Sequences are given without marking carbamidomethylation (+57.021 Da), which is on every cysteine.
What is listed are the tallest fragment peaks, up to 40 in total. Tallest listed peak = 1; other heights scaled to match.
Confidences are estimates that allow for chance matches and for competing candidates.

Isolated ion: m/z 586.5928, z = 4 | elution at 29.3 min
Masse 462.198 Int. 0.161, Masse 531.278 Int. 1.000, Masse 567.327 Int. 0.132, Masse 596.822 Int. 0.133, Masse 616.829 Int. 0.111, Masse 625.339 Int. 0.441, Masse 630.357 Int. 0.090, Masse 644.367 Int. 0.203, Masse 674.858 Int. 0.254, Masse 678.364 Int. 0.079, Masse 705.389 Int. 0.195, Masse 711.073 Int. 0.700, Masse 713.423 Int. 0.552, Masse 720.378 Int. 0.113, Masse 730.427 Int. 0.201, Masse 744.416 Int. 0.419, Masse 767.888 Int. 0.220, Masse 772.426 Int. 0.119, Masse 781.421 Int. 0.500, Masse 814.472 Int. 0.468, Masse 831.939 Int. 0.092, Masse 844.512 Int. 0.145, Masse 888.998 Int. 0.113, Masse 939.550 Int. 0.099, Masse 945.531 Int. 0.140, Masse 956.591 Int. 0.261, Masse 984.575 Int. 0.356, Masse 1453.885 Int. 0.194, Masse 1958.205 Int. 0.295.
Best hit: IVNKLLKGEVGPNTVHIPTGEK
Probability: 90%
Calculated monoisotopic mass: 2342.3322 Da
Share of listed intensity explained: 50%
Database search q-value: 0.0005
Measured neutral mass: 2342.342 Da
Peak assignments:
- y(5), 531.28
- b(16)^3, 567.33
- y(11)^2, 596.82
- y(12)-NH3^2, 616.83
- y(12)^2, 625.34
- y(18)^3, 630.36
- y(6), 644.37
- y(13)^2, 674.86
- y(20)^3, 711.07
- y(15)^2, 767.89
- y(7), 781.42
- y(16)^2, 831.94

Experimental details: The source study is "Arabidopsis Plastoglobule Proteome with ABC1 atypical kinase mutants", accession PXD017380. Sample source (organism): Arabidopsis thaliana. Sample details: strain: Col-0; time: 2.5 weeks growth; medium: soil, 16 hour photoperiod. Proteolysis was carried out with trypsin. Data acquired on Q Exactive.